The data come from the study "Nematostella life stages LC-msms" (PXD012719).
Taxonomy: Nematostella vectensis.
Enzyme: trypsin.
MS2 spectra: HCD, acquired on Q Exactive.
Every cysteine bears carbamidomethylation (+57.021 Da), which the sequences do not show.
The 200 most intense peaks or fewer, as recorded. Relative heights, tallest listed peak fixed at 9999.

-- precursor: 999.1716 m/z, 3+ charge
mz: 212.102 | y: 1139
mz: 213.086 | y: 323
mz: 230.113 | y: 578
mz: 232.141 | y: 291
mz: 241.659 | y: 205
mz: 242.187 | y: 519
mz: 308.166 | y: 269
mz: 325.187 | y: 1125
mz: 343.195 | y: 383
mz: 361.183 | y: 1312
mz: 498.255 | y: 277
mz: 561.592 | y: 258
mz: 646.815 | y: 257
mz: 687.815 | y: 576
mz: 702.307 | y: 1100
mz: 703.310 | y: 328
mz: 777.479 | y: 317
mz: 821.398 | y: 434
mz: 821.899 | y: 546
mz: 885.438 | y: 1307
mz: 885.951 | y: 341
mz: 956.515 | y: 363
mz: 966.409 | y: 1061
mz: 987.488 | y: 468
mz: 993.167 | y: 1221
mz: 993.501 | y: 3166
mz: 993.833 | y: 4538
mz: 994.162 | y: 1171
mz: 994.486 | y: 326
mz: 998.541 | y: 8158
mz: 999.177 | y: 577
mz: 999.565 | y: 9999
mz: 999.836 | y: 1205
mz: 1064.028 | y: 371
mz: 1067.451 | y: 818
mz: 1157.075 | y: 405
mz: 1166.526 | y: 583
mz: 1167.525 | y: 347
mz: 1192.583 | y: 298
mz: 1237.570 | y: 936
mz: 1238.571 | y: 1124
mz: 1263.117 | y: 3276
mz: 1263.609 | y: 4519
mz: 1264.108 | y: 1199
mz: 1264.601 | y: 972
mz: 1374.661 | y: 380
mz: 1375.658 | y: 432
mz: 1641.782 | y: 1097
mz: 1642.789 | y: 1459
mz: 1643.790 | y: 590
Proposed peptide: QTIKPDSVVEEKPGIHAVTYTPEDEGR (confidence 99%)
PTMs: none | Molecular formula: C130H207N35O46 | Backbone bonds with an ion: 15 of 26 | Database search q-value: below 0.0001 | From protein: Calponin-homology (CH) domain-containing protein (NEMVEDRAFT_v1g239614, A7RNL3) | Protein positions: 1717-1743 | Taxon: Nematostella vectensis | Precursor neutral mass: 2994.493 Da
Peak annotations: {"212.102": "b2-H2O", "213.086": "b2-NH3", "230.113": "b2", "232.141": "y2", "242.187": "internal IK", "325.187": "b3-H2O", "343.195": "b3", "361.183": "y3", "498.255": "internal PDSVV", "687.815": "y12 2+", "702.307": "y6", "703.310": "y6 iso1", "821.398": "y15 2+", "821.899": "y15 2+ iso1", "885.438": "y16 2+", "956.515": "b18-NH3 2+", "966.409": "y8", "993.167": "parent-H2O 3+", "993.501": "parent-NH3 3+", "993.833": "parent-NH3 3+ iso1", "994.162": "parent-NH3 3+ iso2", "999.177": "parent 3+", "1064.028": "y19 2+", "1067.451": "y9", "1157.075": "y21 2+", "1166.526": "y10", "1167.525": "y10 iso1", "1237.570": "y11", "1238.571": "y11 iso1", "1263.117": "y23 2+", "1263.609": "y23 2+ iso1", "1264.108": "y23 2+ iso2", "1264.601": "y23 2+ iso3", "1641.782": "y15", "1642.789": "y15 iso1", "1643.790": "y15 iso2"}